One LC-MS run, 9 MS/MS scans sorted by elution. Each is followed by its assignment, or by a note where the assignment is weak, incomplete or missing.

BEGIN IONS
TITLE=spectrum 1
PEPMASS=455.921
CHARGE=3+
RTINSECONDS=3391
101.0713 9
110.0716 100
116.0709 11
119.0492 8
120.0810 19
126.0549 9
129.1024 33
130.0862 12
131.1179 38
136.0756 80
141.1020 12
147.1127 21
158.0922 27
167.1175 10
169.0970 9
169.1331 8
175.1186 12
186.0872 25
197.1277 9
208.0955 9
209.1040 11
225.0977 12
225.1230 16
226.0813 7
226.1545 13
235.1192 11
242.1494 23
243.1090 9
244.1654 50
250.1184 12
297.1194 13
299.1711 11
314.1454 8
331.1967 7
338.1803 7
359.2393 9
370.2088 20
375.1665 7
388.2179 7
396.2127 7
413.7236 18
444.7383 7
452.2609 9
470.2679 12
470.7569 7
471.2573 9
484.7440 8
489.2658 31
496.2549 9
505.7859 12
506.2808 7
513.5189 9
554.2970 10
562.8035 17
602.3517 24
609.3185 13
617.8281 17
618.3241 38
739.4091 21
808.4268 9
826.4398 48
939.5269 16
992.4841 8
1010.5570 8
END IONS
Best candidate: IQNALSHLTGSPK (99%)
Modified residues: none
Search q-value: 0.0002
Annotated peaks: 147.1127 (y1), 244.1654 (y2), 331.1967 (y3), 388.2179 (y4), 489.2658 (y5), 602.3517 (y6), 739.4091 (y7), 370.2088 (y7^2), 826.4398 (y8), 413.7236 (y8^2), 939.5269 (y9), 470.2679 (y9^2), 1010.5570 (y10), 505.7859 (y10^2), 562.8035 (y11^2), 242.1494 (b2), 129.1024 (y1-H2O), 130.0862 (y1-NH3), 226.1545 (y2-H2O), 471.2573 (y5-H2O), 808.4268 (y8-H2O), 554.2970 (y11-NH3^2), 617.8281 (y12-H2O^2), 618.3241 (y12-NH3^2), 225.1230 (b2-NH3), 338.1803 (b3-H2O), 158.0922 (int(NA-CO)), 186.0872 (int(NA)), 225.0977 (int(SH)), 243.1090 (int(QN)), 299.1711 (int(NAL)), 314.1454 (int(QNA)), 101.0713 (immonium Q), 110.0716 (immonium H)

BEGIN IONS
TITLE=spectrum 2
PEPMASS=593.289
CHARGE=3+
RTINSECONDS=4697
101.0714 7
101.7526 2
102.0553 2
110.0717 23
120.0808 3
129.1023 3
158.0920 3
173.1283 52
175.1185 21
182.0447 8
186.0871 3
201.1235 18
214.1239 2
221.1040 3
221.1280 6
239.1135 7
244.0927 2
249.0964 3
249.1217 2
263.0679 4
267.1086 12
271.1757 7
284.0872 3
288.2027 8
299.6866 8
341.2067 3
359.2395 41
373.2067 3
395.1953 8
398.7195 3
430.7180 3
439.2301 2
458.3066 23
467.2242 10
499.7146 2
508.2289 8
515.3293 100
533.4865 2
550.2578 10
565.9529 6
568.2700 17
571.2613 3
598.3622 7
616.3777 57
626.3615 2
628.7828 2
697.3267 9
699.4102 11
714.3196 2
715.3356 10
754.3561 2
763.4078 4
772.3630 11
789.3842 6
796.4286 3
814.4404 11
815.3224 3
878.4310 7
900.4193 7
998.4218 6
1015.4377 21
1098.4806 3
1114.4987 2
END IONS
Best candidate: SLEHTFGQDM[Oxidation]TGVALR (99%)
Modified residues: oxidation on M10
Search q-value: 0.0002
Annotated peaks: 175.1185 (y1), 288.2027 (y2), 359.2395 (y3), 458.3066 (y4), 515.3293 (y5), 616.3777 (y6), 763.4078 (y7), 878.4310 (y8), 201.1235 (b2), 467.2242 (b4), 568.2700 (b5), 715.3356 (b6), 772.3630 (b7), 900.4193 (b8), 1015.4377 (b9), 508.2289 (b9^2), 158.0920 (y1-NH3), 271.1757 (y2-NH3), 598.3622 (y6-H2O), 299.6866 (y6-H2O^2), 699.4102 (y7-CH4SO), 373.2067 (y7-H2O^2), 814.4404 (y8-CH4SO), 430.7180 (y8-H2O^2), 550.2578 (b5-H2O), 697.3267 (b6-H2O), 754.3561 (b7-H2O), 998.4218 (b9-NH3), 499.7146 (b9-NH3^2), 1098.4806 (b10-CH4SO), 173.1283 (a2), 439.2301 (a4), 186.0871 (int(GQ)), 221.1040 (int(HT-H2O)), 221.1280 (int(TF-CO)), 239.1135 (int(HT)), 244.0927 (int(QD)), 249.0964 (int(EH-H2O)), 249.1217 (int(TF)), 263.0679 (int(DM[Oxidation])), 267.1086 (int(EH)), 101.0714 (immonium Q), 102.0553 (immonium E), 110.0717 (immonium H), 120.0808 (immonium F)

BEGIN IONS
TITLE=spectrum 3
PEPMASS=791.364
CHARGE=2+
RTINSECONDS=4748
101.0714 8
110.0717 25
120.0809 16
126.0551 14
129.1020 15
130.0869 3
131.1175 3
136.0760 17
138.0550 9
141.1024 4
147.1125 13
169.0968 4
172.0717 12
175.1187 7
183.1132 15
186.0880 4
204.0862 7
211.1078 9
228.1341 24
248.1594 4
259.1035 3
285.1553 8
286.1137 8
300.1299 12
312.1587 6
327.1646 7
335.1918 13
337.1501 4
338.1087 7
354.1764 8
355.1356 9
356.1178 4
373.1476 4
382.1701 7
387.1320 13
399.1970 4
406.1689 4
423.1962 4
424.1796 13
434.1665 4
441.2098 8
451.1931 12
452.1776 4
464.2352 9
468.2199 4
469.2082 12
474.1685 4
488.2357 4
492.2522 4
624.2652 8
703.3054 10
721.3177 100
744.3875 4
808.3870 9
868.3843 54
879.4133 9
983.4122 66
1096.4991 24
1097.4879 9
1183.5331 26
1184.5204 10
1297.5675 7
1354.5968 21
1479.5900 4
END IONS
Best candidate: INGNSIDFPC[Carbamidomethyl]ESTK (99%)
Modified residues: carbamidomethylation on C10
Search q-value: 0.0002
Annotated peaks: 147.1125 (y1), 248.1594 (y2), 335.1918 (y3), 464.2352 (y4), 624.2652 (y5), 721.3177 (y6), 868.3843 (y7), 983.4122 (y8), 1096.4991 (y9), 1183.5331 (y10), 1297.5675 (y11), 1354.5968 (y12), 228.1341 (b2), 285.1553 (b3), 399.1970 (b4), 129.1020 (y1-H2O), 130.0869 (y1-NH3), 703.3054 (y6-H2O), 211.1078 (b2-NH3), 382.1701 (b4-NH3), 468.2199 (b5-H2O), 469.2082 (b5-NH3), 172.0717 (int(NG)), 259.1035 (int(GNS)), 286.1137 (int(NGN)), 373.1476 (int(NGNS)), 387.1320 (int(PC[Carbamidomethyl]E)), 120.0809 (immonium F)

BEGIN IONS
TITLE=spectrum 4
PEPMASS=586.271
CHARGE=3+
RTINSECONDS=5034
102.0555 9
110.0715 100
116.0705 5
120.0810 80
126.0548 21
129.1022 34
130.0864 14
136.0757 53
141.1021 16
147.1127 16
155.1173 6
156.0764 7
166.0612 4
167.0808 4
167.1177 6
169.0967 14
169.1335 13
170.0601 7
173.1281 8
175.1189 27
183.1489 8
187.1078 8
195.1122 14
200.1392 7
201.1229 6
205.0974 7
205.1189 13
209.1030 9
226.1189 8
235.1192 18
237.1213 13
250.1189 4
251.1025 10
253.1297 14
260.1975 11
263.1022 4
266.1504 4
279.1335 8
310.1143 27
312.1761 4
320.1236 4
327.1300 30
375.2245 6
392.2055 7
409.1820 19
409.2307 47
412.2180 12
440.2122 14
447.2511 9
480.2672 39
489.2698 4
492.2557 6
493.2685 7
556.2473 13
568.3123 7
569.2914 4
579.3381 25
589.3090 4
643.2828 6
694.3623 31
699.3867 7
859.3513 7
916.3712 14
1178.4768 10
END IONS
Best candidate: DGHVFSTDGFDVAPHR (99%)
Modified residues: none
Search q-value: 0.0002
Annotated peaks: 175.1189 (y1), 312.1761 (y2), 409.2307 (y3), 205.1189 (y3^2), 480.2672 (y4), 579.3381 (y5), 694.3623 (y6), 310.1143 (b3), 409.1820 (b4), 205.0974 (b4^2), 556.2473 (b5), 643.2828 (b6), 859.3513 (b8), 916.3712 (b9), 1178.4768 (b11), 392.2055 (y3-NH3), 412.2180 (y7-H2O^2), 141.1021 (int(AP-CO)), 169.0967 (int(AP)), 235.1192 (int(PH)), 263.1022 (int(FD)), 320.1236 (int(DGF)), 110.0715 (immonium H), 120.0810 (immonium F)

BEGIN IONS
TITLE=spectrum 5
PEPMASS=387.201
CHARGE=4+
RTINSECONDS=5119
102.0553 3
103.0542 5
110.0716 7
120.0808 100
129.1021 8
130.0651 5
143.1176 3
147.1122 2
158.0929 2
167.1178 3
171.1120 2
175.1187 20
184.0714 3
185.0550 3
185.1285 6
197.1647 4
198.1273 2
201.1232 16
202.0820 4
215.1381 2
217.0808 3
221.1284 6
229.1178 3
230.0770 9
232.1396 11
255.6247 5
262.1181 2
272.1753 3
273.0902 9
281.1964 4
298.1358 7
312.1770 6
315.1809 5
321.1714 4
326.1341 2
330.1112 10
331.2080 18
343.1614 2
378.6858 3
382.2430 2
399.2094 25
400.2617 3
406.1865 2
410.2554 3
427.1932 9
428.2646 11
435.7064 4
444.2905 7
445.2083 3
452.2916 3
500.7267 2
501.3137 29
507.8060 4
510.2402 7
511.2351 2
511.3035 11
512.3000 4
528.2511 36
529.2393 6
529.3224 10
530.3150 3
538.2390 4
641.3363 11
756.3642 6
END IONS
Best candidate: KWITFNDIESHR (75%); else KWITFNDLESHR (20%)
Annotated peaks, assuming the first: 175.1187 (y1), 312.1770 (y2), 399.2094 (y3), 528.2511 (y4), 641.3363 (y5), 321.1714 (y5^2), 756.3642 (y6), 378.6858 (y6^2), 435.7064 (y7^2), 315.1809 (b2), 158.0929 (b2^2), 428.2646 (b3), 510.2402 (y4-H2O), 255.6247 (y4-H2O^2), 427.1932 (y7-NH3^2), 500.7267 (y8-NH3^2), 410.2554 (b3-H2O), 511.3035 (b4-H2O), 201.1232 (int(DI-CO)), 202.0820 (int(ND-CO)), 215.1381 (int(IT)), 217.0808 (int(ES)), 229.1178 (int(DI)), 230.0770 (int(ND)), 262.1181 (int(FN)), 343.1614 (int(NDI)), 102.0553 (immonium E), 110.0716 (immonium H), 120.0808 (immonium F)

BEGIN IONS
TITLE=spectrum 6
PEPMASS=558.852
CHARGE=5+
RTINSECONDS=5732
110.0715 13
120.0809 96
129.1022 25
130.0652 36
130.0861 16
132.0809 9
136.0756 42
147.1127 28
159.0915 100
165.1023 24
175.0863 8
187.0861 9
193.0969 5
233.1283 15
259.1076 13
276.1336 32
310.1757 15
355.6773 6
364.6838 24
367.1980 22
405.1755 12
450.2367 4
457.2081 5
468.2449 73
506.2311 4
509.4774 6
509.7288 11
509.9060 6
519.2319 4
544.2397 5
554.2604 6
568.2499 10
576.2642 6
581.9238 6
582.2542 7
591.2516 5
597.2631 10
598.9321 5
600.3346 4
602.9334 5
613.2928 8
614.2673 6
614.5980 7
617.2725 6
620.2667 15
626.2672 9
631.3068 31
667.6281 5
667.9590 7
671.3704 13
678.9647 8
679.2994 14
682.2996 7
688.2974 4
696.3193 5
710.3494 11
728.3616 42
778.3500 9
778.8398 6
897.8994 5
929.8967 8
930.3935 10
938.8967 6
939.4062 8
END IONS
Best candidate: FQEPKEDHLM[Oxidation]FHM[Oxidation]SSWPYTGYK (98%)
Modified residues: oxidation on M10 and oxidation on M13
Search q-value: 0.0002
Annotated peaks: 147.1127 (y1), 310.1757 (y2), 367.1980 (y3), 468.2449 (y4), 631.3068 (y5), 728.3616 (y6), 364.6838 (y6^2), 276.1336 (b2), 405.1755 (b3), 506.2311 (b8^2), 778.3500 (b12^2), 519.2319 (b12^3), 568.2499 (b13^3), 597.2631 (b14^3), 938.8967 (b15^2), 626.2672 (b15^3), 688.2974 (b16^3), 129.1022 (y1-H2O), 130.0861 (y1-NH3), 450.2367 (y4-H2O), 710.3494 (y6-H2O), 355.6773 (y6-H2O^2), 259.1076 (b2-NH3), 613.2928 (b5-NH3), 554.2604 (b9-NH3^2), 929.8967 (b15-H2O^2), 930.3935 (b15-NH3^2), 582.2542 (int(PYTGY)), 110.0715 (immonium H), 120.0809 (immonium F), 136.0756 (immonium Y), 159.0915 (immonium W), 939.4062 (b15^2+i)

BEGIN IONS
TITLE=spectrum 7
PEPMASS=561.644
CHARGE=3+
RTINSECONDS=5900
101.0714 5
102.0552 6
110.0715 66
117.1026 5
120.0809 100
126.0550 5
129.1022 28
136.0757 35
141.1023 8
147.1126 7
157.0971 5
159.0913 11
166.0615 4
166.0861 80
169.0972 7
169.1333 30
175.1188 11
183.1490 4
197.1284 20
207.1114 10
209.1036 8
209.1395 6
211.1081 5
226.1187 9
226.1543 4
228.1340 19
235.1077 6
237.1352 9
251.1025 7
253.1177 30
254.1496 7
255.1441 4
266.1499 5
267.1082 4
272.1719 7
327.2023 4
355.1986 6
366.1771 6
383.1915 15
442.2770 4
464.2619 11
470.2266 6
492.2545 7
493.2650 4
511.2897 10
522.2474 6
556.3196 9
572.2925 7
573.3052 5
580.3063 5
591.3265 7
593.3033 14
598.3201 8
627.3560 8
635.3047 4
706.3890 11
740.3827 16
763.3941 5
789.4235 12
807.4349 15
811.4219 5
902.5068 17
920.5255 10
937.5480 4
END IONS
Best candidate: VQVHELTIKPVGESF (99%)
Modified residues: none
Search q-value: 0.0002
Annotated peaks: 166.0861 (y1), 253.1177 (y2), 635.3047 (y6), 763.3941 (y7), 228.1340 (b2), 327.2023 (b3), 464.2619 (b4), 593.3033 (b5), 706.3890 (b6), 807.4349 (b7), 920.5255 (b8), 235.1077 (y2-H2O), 211.1081 (b2-NH3), 789.4235 (b7-H2O), 902.5068 (b8-H2O), 129.1022 (int(VG-CO)), 157.0971 (int(VG)), 169.1333 (int(PV-CO)), 197.1284 (int(PV)), 209.1395 (int(VH-CO)), 226.1543 (int(KP)), 237.1352 (int(VH)), 254.1496 (int(PVG)), 267.1082 (int(HE)), 366.1771 (int(VHE)), 383.1915 (int(PVGE)), 470.2266 (int(PVGES)), 101.0714 (immonium Q), 102.0552 (immonium E), 110.0715 (immonium H), 120.0809 (immonium F)

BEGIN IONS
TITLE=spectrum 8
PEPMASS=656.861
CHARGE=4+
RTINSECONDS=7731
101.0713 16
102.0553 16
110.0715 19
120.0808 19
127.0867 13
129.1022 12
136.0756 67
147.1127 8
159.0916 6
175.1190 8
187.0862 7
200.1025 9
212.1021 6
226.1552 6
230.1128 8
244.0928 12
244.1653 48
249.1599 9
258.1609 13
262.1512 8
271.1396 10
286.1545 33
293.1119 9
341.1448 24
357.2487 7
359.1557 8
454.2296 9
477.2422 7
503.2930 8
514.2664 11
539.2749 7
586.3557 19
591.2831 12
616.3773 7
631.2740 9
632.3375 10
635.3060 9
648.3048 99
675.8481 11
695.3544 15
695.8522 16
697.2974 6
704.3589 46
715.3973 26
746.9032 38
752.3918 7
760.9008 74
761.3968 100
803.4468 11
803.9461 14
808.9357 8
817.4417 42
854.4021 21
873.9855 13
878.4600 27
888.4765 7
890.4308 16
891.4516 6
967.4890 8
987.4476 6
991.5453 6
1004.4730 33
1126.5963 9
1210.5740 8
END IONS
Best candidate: RPLGFEALNQHSGLILYETQIPK (99%)
Modified residues: none
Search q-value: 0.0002
Annotated peaks: 147.1127 (y1), 244.1653 (y2), 357.2487 (y3), 586.3557 (y5), 715.3973 (y6), 878.4600 (y7), 991.5453 (y8), 1126.5963 (b10), 632.3375 (b11^2), 675.8481 (b12^2), 704.3589 (b13^2), 760.9008 (b14^2), 817.4417 (b15^2), 873.9855 (b16^2), 129.1022 (y1-H2O), 226.1552 (y2-H2O), 175.1190 (b3-H2O^2), 695.3544 (b13-H2O^2), 695.8522 (b13-NH3^2), 752.3918 (b14-NH3^2), 808.9357 (b15-NH3^2), 212.1021 (int(TQ-H2O)), 230.1128 (int(TQ)), 293.1119 (int(YE)), 341.1448 (int(ETQ-H2O)), 359.1557 (int(ETQ)), 101.0713 (immonium Q), 102.0553 (immonium E), 110.0715 (immonium H), 120.0808 (immonium F), 136.0756 (immonium Y), 761.3968 (b14^2+i)
Probable co-eluting peptide: VWLDPNEINEIGNTNSR/3 at m/z 657.66, with 262.1512 (y2), 286.1545 (b2), 477.2422 (y4), 514.2664 (b4), 591.2831 (y5), 648.3048 (y6), 854.4021 (b7), 890.4308 (y8), 967.4890 (b8), 1004.4730 (y9), 1210.5740 (b10)

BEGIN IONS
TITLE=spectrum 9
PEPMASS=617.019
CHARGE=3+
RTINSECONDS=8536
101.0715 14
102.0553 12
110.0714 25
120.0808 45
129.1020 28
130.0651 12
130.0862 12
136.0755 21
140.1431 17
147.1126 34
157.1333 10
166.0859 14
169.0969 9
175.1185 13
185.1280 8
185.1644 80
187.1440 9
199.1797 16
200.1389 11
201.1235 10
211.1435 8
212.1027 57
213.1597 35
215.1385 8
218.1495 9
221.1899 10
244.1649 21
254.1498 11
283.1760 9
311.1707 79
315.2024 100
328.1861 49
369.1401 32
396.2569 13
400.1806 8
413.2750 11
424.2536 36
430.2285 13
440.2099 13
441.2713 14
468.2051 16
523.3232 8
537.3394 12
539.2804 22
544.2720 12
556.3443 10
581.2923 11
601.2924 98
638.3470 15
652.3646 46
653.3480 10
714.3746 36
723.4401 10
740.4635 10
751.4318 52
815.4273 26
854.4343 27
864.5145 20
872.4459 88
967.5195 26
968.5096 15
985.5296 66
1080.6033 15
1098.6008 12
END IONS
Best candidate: VLDLPNVILGTLGNDPAK (99%)
Modified residues: none
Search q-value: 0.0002
Annotated peaks: 147.1126 (y1), 218.1495 (y2), 315.2024 (y3), 430.2285 (y4), 544.2720 (y5), 601.2924 (y6), 714.3746 (y7), 815.4273 (y8), 872.4459 (y9), 985.5296 (y10), 213.1597 (b2), 328.1861 (b3), 441.2713 (b4), 652.3646 (b6), 751.4318 (b7), 864.5145 (b8), 129.1020 (y1-H2O), 130.0862 (y1-NH3), 200.1389 (y2-H2O), 201.1235 (y2-NH3), 854.4343 (y9-H2O), 967.5195 (y10-H2O), 968.5096 (y10-NH3), 1080.6033 (y11-H2O), 185.1644 (a2), 413.2750 (a4), 723.4401 (a7), 169.0969 (int(PA)), 187.1440 (int(TL-CO)), 211.1435 (int(LP)), 212.1027 (int(PN)), 215.1385 (int(TL)), 311.1707 (int(PNV)), 400.1806 (int(LGND)), 424.2536 (int(LPNV)), 440.2099 (int(DLPN)), 537.3394 (int(PNVIL))

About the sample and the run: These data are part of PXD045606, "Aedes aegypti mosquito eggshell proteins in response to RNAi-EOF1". organism=Aedes aegypti aegypti. Aedes aegypti females were injected with dsRNA against eggshell organizing factor 1 (EOF1) or a firefly luciferase control, then blood fed. Eggshells from mature follicles were isolated and their proteins compared by proteomics to find proteins changed by EOF1 knockdown. Recorded for this sample: material: eggshell from mature ovarian follicles; extract: 6 M guanidine hydrochloride extraction, gel band; time: 4 days after blood meal. Proteins were subjected to digestion with trypsin. The instrument used was Q Exactive Plus.